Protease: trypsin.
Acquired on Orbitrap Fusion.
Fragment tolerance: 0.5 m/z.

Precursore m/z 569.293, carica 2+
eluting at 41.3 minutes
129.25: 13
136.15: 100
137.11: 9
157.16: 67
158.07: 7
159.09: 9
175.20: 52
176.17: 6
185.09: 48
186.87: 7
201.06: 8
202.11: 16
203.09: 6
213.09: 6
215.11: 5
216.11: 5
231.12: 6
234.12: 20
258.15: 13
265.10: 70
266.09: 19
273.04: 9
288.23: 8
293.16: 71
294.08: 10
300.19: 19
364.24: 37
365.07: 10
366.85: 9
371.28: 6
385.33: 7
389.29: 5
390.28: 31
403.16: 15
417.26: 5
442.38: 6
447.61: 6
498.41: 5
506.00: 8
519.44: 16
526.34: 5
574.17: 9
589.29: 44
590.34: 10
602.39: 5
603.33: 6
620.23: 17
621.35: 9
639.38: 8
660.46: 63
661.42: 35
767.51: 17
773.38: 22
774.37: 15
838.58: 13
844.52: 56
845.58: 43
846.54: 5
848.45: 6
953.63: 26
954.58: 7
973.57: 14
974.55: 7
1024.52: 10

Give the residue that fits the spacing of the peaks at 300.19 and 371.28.
Gap of 71.09 observed, consistent with residue mass 71.04 for alanine (A).

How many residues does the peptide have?
Residues: 11.

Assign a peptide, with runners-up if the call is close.
  LADAFTEGVSK: 0.99

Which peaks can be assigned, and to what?
234.12 [y2 +SK] | 390.28 [y4 +GV] | 519.44 [y5 +E] | 620.23 [y6 +T] | 767.51 [y7 +F] | 838.58 [y8 +A] | 953.63 [y9 +D] | 1024.52 [y10 +A] | 185.09 [b2 +LA] | 300.19 [b3 +D] | 371.28 [b4 +A] | 129.25 [y1-H2O] | 602.39 [y6-H2O] | 603.33 [y6-NH3] | 973.57 [b10-H2O] | 157.16 [a2] | 621.35 [y6 iso1] | 954.58 [y9 iso1] | 974.55 [b10-H2O iso1]